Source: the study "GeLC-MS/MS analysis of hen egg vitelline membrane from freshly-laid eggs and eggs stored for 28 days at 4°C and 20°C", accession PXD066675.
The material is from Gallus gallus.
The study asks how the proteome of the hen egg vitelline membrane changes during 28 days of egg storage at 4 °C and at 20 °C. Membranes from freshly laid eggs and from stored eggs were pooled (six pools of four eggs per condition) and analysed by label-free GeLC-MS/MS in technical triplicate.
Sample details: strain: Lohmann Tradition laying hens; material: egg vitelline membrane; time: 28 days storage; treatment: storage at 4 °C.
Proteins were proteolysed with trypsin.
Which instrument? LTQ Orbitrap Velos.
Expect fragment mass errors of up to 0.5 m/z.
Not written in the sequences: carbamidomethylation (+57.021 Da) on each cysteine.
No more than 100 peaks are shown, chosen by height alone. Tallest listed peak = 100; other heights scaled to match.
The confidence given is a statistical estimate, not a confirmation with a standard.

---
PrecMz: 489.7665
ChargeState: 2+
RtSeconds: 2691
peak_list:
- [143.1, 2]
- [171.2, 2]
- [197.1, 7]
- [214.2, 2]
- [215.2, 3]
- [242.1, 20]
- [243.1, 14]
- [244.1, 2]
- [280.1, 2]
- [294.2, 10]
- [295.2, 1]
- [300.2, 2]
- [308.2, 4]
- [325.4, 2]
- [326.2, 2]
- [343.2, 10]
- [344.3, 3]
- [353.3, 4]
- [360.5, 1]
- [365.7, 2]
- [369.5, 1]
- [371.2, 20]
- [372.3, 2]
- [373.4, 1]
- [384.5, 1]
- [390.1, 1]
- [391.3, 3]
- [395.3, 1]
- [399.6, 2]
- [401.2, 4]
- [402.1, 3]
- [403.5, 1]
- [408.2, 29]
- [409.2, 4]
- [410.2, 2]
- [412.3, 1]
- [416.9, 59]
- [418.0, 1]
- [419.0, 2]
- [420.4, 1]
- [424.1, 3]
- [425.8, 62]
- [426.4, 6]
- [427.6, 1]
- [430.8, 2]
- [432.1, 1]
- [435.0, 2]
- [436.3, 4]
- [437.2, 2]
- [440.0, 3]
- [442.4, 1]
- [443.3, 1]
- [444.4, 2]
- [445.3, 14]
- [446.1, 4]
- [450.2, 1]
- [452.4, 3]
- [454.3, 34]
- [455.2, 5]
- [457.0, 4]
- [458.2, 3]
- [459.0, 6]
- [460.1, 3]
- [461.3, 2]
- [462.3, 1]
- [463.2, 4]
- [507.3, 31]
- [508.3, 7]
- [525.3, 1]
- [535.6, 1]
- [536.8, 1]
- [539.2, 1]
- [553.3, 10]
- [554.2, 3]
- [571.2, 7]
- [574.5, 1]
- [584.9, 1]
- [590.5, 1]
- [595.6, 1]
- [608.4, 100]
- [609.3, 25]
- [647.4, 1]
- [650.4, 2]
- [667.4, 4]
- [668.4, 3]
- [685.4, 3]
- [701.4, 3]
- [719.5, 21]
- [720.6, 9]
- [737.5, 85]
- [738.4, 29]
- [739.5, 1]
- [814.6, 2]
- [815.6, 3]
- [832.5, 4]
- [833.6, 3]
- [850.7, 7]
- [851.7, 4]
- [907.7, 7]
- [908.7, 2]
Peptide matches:
  AGLETVNFK [high, 99%]
Mods: none
Elemental formula: C44H71N11O14
Intensity explained: 76%
Cleavages seen: 7 of 8
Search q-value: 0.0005
Organism: Gallus gallus
Annotation: 294.2 is y(2); 408.2 is y(3); 507.3 is y(4); 608.4 is y(5); 737.5 is y(6); 425.8 is y(7) 2+; 454.3 is y(8) 2+; 242.1 is b(3); 371.2 is b(4); 571.2 is b(6); 685.4 is b(7); 391.3 is y(3)-NH3; 719.5 is y(6)-H2O; 416.9 is y(7)-H2O 2+; 445.3 is y(8)-H2O 2+; 553.3 is b(6)-H2O; 667.4 is b(7)-H2O; 214.2 is a(3); 343.2 is a(4); 372.3 is b(4) isotope; 409.2 is y(3) isotope; 508.3 is y(4) isotope; 554.2 is b(6)-H2O isotope; 609.3 is y(5) isotope; 720.6 is y(6)-H2O isotope; 738.4 is y(6) isotope